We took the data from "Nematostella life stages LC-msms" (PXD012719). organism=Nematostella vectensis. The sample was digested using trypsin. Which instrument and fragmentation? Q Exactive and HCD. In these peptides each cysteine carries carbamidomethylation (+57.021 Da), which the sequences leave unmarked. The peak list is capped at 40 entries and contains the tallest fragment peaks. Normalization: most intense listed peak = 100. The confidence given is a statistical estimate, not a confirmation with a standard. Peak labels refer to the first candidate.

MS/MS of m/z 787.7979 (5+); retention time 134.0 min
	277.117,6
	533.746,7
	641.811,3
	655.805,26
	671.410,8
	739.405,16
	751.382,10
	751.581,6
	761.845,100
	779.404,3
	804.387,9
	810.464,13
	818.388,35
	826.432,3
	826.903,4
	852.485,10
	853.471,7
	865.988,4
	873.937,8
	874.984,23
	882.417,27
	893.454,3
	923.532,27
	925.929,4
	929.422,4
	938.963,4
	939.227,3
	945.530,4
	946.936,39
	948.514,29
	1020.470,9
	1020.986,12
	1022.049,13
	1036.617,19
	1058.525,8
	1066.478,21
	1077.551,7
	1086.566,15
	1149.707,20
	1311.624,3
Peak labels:
739.405,y7
852.485,y8 +L
923.532,y9 +A
1036.617,y10 +L
1149.707,y11 +L
810.464,y15++
874.984,y16++ +E
948.514,y17++ +F
1022.049,y18++ +F
1086.566,y19++ +E
929.422,b8
1066.478,b9 +H
533.746,b9++
655.805,b11++ +PF
761.845,b13++ +PD
818.388,b14++ +L
882.417,b15++ +Q
946.936,b16++ +E
1020.470,b17++ +F
1077.551,y19-H2O++
277.117,int(EF)
What it could be:
1) NRPSNCTVHPFPDLQEFFEDQNILLALSTHGPIK: 90%
Modified residues: only the fixed ones; Monoisotopic mass: 3933.9472 Da; Bonds covered: 15 of 33; Source protein: AMP deaminase (NEMVEDRAFT_v1g188407, A7SD62); Measured neutral mass: 3933.953 Da; Order taken from the database: N1-V8, P10-F11, P12-D13, D20-I23, S28-K34